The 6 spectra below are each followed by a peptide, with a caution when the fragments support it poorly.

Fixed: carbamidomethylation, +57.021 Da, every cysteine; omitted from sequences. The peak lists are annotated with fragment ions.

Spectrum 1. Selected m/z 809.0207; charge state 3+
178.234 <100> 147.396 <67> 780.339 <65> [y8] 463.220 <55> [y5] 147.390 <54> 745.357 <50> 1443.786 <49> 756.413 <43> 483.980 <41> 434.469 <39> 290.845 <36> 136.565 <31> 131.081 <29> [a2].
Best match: SAETPASTTSAPEAGESASTESGDGK
How sure: toss-up
Alternatives: n/a

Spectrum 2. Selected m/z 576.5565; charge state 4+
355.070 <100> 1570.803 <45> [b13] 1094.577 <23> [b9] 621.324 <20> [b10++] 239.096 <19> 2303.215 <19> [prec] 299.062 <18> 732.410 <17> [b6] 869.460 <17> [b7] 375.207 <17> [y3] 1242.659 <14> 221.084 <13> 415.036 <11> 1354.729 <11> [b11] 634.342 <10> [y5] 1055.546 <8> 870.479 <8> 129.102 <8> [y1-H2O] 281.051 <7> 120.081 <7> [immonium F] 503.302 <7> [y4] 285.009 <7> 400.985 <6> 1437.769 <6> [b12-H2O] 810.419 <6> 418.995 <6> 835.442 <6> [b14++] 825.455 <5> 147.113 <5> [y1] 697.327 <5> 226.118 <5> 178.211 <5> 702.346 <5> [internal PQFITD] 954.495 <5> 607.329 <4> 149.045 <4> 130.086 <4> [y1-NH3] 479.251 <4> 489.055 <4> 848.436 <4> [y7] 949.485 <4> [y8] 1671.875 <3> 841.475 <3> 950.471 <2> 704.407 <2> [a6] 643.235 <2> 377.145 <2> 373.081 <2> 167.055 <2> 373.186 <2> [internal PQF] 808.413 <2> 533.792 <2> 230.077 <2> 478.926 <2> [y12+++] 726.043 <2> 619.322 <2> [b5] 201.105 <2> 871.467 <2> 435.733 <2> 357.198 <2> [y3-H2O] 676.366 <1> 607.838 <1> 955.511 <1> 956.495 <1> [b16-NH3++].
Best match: IRDAYIHPQFITDVMKPMK
How sure: near certain
Alternatives: n/a

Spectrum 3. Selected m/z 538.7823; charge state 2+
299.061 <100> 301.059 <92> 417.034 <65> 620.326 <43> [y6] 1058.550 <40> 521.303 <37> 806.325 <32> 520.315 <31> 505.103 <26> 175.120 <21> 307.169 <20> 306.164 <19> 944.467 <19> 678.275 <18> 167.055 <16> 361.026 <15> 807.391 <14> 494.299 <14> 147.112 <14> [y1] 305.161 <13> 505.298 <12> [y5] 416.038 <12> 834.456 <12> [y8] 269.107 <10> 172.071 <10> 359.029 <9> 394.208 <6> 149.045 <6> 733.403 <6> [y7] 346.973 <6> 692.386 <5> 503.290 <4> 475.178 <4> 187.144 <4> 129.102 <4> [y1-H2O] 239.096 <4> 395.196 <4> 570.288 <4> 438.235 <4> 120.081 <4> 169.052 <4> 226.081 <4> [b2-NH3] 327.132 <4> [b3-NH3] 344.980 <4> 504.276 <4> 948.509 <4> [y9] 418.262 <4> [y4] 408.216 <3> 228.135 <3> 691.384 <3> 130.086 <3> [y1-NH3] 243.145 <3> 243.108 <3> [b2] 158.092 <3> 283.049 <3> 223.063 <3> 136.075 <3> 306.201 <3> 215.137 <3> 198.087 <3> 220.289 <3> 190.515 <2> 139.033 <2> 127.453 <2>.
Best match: QNTIDSASIK
How sure: very likely
Alternatives: n/a

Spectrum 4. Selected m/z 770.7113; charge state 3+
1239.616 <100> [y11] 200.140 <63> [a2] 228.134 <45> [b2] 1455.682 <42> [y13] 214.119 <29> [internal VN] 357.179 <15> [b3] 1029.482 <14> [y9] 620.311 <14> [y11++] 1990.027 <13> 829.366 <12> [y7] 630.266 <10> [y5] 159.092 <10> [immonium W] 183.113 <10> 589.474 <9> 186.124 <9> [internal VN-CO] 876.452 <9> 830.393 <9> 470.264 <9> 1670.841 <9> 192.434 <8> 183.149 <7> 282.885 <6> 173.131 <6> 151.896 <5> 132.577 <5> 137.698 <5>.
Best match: NLEWVNVSEPISLAQHCADK
How sure: very likely
Alternatives: n/a

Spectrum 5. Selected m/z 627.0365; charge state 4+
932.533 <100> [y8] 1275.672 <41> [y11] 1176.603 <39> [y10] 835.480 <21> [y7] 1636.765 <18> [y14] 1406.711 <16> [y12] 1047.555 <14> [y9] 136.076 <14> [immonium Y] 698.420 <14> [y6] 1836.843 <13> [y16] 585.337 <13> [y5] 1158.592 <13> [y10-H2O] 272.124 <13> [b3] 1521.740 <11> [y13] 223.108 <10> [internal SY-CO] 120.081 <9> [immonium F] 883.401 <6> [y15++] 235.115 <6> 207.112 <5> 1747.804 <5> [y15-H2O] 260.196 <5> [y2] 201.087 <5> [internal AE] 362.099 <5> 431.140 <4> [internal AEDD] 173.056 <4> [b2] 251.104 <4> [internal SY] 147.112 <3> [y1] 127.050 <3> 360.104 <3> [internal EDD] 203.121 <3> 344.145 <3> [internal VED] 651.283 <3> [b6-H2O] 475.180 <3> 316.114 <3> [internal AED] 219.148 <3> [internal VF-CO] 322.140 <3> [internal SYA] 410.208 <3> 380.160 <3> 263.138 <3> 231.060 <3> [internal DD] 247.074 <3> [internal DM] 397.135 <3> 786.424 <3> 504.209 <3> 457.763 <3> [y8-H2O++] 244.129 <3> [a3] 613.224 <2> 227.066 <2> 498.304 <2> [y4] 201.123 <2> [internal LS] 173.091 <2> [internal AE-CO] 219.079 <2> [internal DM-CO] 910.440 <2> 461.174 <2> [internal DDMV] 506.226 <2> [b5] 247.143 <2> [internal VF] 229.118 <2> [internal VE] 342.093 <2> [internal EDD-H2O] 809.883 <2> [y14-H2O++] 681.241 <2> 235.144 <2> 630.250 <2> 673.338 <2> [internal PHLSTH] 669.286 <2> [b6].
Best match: GDVFSYAEDDMVEDPHLSTHLK
How sure: near certain
Alternatives: n/a

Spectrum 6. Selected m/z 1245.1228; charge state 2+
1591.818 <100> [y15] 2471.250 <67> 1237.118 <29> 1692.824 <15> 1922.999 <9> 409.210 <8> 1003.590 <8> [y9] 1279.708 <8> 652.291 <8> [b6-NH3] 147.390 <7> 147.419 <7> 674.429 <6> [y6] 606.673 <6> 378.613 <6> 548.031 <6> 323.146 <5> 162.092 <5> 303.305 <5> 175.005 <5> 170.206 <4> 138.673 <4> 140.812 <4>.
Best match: QPDINTQTPTDSSTDTIITSVVR
How sure: toss-up
Alternatives: n/a

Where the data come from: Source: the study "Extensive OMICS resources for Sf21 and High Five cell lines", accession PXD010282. Species listed for the study: Spodoptera frugiperda and Trichoplusia ni. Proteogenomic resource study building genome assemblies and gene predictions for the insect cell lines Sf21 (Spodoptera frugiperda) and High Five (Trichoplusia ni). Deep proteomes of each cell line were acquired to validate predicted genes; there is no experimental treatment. Proteolysis: trypsin. These are deconvoluted peaks, so an ion of higher charge, the precursor included, can appear at its 1+ m/z.